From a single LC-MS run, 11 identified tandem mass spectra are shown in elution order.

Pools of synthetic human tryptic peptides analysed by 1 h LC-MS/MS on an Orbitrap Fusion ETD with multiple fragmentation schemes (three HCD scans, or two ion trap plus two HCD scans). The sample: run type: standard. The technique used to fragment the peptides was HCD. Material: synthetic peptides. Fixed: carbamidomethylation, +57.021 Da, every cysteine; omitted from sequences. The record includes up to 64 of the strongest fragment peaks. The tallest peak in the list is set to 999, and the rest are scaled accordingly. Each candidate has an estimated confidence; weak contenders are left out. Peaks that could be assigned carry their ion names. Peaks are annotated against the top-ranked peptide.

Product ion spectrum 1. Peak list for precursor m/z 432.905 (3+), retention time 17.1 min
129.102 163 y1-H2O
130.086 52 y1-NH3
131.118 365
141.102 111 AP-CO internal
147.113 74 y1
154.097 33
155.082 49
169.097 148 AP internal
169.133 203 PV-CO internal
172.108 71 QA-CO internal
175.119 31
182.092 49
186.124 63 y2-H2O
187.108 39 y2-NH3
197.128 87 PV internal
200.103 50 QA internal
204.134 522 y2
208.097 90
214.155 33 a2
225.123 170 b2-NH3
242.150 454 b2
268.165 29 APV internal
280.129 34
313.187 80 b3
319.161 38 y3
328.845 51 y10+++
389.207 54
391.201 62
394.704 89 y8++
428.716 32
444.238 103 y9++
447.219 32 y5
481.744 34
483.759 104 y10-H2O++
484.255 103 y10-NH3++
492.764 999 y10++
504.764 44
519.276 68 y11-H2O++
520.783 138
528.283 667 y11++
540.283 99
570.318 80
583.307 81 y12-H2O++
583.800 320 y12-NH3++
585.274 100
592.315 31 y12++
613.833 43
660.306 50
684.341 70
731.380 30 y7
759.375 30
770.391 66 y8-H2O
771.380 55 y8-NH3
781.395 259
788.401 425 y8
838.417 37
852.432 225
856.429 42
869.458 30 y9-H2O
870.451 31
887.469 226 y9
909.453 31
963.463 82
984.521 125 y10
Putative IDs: {"LQAPVGQRGADGK": "99%"}

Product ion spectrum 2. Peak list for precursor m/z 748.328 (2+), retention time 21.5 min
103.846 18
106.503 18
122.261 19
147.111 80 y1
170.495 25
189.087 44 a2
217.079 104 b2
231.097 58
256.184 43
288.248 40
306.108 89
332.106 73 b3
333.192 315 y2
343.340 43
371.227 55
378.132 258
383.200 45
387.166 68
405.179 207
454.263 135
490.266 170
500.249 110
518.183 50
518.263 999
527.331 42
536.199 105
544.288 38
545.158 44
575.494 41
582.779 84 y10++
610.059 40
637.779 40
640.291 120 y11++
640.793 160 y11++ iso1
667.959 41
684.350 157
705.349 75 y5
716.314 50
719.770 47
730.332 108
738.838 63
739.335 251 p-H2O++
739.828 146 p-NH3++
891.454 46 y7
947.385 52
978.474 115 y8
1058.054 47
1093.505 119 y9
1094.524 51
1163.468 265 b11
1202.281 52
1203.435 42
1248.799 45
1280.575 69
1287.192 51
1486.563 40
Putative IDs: {"SEDADSSVKEDWK": "99%"}

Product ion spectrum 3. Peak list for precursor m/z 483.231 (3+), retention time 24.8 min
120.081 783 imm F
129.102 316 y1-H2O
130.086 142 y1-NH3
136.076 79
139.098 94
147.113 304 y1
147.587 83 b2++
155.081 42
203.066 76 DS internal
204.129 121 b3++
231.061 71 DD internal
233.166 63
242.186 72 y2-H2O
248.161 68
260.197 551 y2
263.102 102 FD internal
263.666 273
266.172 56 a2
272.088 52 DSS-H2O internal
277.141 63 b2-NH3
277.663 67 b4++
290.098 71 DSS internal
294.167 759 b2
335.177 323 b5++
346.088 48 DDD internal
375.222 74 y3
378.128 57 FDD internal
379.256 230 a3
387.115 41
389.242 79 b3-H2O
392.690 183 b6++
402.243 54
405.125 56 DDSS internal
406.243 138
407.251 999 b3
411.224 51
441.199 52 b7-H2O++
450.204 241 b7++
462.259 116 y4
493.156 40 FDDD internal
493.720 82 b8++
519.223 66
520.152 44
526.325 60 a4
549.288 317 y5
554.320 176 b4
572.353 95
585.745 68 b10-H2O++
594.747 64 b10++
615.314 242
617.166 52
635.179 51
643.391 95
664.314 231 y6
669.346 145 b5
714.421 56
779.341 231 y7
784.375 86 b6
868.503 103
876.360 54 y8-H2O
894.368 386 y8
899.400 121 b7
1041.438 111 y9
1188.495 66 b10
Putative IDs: {"RHLFDDDSSDLK": "99%"}

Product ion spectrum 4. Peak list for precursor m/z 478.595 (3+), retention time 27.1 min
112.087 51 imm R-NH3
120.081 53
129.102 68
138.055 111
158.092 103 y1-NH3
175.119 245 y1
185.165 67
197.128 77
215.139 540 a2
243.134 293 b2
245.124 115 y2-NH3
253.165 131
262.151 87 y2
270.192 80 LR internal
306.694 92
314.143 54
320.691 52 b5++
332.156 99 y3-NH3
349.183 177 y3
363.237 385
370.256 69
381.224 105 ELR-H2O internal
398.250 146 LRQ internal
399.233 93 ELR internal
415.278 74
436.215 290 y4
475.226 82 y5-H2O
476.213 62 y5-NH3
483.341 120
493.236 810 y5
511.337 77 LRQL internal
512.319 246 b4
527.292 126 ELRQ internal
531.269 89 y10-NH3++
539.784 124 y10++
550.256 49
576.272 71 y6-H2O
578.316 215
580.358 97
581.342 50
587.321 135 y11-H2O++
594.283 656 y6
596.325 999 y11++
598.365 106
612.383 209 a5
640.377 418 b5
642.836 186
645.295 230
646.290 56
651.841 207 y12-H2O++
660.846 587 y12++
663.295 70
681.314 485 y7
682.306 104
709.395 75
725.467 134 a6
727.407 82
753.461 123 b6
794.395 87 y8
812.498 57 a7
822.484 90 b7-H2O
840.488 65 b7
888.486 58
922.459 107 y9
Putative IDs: {"LELRQLSTGSSSR": "99%"}

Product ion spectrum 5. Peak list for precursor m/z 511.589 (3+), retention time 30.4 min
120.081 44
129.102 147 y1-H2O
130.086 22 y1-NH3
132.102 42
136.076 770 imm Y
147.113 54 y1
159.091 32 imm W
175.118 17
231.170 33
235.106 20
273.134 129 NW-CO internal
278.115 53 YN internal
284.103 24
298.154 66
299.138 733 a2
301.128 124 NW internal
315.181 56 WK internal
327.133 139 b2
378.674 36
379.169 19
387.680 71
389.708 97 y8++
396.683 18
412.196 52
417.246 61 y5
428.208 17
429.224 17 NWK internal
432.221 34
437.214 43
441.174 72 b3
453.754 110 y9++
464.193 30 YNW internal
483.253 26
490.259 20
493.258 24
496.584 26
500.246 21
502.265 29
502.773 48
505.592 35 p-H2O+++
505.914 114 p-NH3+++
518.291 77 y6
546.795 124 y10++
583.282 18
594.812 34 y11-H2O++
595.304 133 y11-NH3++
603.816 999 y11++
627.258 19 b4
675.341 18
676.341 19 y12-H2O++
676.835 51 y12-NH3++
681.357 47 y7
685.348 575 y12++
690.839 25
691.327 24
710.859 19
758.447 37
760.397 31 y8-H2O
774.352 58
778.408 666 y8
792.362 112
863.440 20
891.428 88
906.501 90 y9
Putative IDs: {"YYNWKPYTGGGVK": "99%"}

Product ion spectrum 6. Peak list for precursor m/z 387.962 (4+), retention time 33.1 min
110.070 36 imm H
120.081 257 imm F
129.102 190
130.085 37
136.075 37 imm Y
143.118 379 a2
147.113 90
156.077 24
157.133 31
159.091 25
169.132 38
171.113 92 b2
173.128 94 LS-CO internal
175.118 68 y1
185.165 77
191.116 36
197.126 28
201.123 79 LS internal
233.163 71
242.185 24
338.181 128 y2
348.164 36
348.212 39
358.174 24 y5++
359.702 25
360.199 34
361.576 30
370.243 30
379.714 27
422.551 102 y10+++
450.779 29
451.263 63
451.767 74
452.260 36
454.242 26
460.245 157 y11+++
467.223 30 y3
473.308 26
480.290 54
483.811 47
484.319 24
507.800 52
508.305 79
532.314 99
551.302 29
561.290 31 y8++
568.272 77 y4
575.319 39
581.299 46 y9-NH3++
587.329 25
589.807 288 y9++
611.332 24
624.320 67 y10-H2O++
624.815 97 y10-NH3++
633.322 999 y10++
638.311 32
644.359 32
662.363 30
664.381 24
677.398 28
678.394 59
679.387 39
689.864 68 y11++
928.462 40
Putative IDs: {"AVLSGLRHFTEYR": "99%"}

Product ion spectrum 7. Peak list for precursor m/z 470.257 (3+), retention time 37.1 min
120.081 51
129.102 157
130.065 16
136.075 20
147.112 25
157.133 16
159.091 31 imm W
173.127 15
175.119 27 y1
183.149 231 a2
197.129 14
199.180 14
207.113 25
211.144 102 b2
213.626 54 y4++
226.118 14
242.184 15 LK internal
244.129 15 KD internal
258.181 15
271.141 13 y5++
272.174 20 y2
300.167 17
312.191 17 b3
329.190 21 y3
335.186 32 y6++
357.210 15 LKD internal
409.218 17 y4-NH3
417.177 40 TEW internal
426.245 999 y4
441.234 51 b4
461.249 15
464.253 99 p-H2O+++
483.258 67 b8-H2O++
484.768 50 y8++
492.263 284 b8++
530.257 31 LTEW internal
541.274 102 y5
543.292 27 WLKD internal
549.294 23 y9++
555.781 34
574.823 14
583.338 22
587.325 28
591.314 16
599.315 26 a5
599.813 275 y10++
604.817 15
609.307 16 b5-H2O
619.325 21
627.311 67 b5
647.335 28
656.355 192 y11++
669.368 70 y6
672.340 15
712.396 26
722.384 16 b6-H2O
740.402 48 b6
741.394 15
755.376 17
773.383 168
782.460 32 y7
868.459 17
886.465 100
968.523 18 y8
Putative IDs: {"PLTEWLKDPGPR": "99%"}

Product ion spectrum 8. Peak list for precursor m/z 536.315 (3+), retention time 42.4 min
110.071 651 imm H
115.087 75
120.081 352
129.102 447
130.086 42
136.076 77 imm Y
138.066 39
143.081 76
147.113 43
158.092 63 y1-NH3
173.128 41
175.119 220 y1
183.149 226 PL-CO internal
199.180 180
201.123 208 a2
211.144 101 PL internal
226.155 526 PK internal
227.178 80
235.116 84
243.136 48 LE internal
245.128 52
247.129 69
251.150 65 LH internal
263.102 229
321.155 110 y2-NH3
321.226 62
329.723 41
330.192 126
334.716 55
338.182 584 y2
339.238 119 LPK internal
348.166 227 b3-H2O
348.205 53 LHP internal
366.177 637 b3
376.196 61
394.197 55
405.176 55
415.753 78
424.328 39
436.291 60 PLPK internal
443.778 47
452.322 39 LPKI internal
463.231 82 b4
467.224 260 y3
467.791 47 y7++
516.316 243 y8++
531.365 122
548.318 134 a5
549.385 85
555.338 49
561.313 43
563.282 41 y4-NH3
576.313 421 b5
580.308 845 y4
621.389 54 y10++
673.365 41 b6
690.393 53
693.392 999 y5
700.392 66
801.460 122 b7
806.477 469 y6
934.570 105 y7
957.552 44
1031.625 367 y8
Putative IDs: {"DLHPLPKIILEYR": "99%"}

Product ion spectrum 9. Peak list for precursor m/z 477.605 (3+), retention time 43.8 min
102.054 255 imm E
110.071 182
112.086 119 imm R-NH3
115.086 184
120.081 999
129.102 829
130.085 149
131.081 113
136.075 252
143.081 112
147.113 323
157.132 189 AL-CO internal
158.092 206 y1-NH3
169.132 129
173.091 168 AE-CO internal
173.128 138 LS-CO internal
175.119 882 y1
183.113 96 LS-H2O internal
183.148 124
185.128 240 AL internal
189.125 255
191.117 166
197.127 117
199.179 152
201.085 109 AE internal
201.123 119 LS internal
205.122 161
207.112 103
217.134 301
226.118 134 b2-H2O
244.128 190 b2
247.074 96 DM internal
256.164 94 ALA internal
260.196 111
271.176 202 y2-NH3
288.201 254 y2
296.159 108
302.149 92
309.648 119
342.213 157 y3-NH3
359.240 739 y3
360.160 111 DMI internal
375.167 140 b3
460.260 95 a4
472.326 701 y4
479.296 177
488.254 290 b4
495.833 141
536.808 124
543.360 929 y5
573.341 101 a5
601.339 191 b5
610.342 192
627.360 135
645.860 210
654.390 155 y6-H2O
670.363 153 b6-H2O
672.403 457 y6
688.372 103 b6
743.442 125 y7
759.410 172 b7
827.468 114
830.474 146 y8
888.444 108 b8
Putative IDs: {"KDMILSAEALALR": "99%"}

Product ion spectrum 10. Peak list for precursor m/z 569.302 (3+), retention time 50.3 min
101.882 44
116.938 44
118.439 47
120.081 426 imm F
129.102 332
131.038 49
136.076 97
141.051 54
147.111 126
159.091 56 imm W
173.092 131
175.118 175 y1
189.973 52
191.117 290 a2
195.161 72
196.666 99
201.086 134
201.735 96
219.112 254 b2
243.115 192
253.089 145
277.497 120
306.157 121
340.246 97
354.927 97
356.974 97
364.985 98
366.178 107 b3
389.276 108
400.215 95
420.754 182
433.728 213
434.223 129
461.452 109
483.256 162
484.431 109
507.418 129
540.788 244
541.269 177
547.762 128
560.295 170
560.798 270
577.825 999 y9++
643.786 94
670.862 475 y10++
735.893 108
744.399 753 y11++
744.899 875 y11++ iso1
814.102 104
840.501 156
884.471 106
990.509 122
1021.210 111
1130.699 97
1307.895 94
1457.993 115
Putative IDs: {"AFFWPSFLLRHER": "90%"}

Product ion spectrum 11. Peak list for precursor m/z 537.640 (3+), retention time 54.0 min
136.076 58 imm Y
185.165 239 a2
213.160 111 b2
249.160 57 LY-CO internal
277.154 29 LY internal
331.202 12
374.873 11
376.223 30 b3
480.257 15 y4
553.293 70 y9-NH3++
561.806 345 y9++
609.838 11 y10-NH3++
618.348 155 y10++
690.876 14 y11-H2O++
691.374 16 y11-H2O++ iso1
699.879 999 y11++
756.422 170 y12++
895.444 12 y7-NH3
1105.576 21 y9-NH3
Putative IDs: {"VLYLPLFREAFSR": "90%"}